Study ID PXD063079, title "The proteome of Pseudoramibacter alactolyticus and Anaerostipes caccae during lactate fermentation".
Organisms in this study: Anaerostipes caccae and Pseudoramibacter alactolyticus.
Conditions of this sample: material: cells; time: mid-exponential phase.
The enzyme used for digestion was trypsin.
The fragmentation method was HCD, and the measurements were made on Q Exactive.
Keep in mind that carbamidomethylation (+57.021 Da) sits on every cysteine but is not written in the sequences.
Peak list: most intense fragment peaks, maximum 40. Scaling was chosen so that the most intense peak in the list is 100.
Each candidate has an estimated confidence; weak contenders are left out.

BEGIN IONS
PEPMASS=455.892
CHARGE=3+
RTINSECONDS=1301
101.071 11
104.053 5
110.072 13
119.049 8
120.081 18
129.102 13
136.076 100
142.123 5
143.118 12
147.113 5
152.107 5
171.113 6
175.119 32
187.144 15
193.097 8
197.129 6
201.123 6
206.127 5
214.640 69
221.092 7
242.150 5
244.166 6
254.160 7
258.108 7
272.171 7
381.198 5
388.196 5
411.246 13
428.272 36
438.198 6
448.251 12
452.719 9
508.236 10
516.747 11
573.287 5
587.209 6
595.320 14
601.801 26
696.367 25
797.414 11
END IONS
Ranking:
1) YGIQEMTDPRR [99%]
PTMs: none
Calculated monoisotopic mass: 1364.6507 Da
Bond coverage: 7 of 10
From protein: 4Fe-4S Mo/W bis-MGD-type domain-containing protein (HMP0721_2296, E6MJW1)
Position in protein: 38-48
Species: Pseudoramibacter alactolyticus
Precursor neutral mass: 1364.654 Da
Peak assignments:
mz,ion
101.071,imm. Q
104.053,imm. M
136.076,imm. Y
143.118,int GI-CO
171.113,int GI
175.119,y1+
193.097,a2+
206.127,y3-NH3++
214.640,y3++
221.092,b2+
242.150,int IQ
254.160,int PR
258.108,int QE
388.196,y6++
411.246,y3-NH3+
428.272,y3+
452.719,y7++
508.236,y8-NH3++
516.747,y8++
573.287,y9++
601.801,y10++